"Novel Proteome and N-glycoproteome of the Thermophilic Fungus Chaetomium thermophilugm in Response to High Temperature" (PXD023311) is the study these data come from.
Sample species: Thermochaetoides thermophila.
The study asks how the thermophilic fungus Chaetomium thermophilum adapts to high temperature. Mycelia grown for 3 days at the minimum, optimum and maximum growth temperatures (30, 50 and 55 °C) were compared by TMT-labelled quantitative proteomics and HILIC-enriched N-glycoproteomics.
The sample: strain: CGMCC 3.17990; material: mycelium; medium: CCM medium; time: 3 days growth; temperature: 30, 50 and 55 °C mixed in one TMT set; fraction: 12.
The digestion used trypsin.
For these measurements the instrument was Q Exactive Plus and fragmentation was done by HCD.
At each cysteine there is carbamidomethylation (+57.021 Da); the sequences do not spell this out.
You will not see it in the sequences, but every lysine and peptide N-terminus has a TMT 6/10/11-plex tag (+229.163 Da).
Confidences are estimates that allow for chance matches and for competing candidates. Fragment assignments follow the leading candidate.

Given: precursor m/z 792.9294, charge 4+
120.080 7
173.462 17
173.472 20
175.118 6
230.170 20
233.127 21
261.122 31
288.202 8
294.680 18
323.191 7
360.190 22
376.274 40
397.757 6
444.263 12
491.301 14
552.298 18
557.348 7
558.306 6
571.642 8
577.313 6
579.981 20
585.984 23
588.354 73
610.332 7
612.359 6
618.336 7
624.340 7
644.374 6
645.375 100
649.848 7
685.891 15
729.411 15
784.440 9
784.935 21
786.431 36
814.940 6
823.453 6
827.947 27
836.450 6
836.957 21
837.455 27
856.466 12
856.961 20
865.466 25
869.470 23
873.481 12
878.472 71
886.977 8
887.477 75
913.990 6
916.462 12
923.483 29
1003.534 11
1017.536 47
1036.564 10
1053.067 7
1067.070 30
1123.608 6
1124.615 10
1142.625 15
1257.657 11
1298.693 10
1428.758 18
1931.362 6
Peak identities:
y(1) +K: 376.274
y(2) +D: 491.301
y(3) +P: 588.354
y(3)++: 294.680
y(4) +G: 645.375
y(4)++: 323.191
y(6) +MF: 923.483
y(7) +I: 1036.564
y(9) +YV: 1298.693
y(9)++: 649.848
b(6)++: 612.359
b(7)++ +F: 685.891
b(8)++ +S: 729.411
b(9)++ +N: 786.431
b(10)++ +T: 836.957
b(10)+++: 558.306
b(11)++ +T: 887.477
b(12)+++ +P: 624.340
b(13)++ +Y: 1017.536
b(14)++ +V: 1067.070
b(15)++ +I: 1123.608
b(10)-H2O++: 827.947
b(11)-H2O++: 878.472
int(PY-CO): 233.127
int(PY): 261.122
int(PYV): 360.190
Imm-F: 120.080
tag ion: 230.170
b(10)++ M+1: 837.455
Proposed peptide: KLHQEEFSNTTPYVIMFGPDK
Reliability: firm, 99%
Close rivals: none close
Elemental formula: C137[13C]12H229N30[15N]3O40S
Precursor mass error: -1.5 ppm
Bonds covered: 14 of 20
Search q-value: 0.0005
Species: Chaetomium thermophilum
Measured neutral mass: 3167.688 Da
Stretches of unproven order: K1-E6, M16-F17